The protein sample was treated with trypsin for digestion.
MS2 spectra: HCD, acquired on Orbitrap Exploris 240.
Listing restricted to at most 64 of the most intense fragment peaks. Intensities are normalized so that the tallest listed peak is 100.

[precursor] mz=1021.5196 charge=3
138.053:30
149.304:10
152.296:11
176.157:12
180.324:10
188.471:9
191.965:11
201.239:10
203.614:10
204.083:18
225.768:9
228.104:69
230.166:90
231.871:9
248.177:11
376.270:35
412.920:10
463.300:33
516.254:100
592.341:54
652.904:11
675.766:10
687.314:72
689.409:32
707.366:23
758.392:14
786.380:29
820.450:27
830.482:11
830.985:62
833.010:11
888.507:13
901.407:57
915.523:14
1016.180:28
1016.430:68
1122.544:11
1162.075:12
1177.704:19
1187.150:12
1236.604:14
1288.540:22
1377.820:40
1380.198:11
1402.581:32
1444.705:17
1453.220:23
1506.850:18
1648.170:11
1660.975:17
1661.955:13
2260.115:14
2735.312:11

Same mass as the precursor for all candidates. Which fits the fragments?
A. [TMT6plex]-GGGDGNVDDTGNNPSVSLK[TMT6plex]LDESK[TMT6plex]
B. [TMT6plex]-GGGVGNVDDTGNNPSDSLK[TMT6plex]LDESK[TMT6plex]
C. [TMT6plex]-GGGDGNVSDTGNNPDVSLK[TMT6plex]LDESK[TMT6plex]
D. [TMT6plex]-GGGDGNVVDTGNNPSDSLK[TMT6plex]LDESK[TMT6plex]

The answer is [TMT6plex]-GGGDGNVDDTGNNPSVSLK[TMT6plex]LDESK[TMT6plex], option A.

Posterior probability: 0.99
Peak identities: b4 at 516.254 | cleaved tag at 230.166 | b6 at 687.314 | b9 at 1016.430 | y11(2+) at 830.985 | b8 at 901.407 | y3 at 592.341 | y8 at 1377.820 | y1 at 376.270 | y2 at 463.300 | y8(2+) at 689.409 | b13 at 1402.581 | b7 at 786.380 | y5 at 820.450 | y4 at 707.366 | b12 at 1288.540 | y6 at 1177.704 | y11 at 1660.975 | a7 at 758.392 | y17-NH3 at 2260.115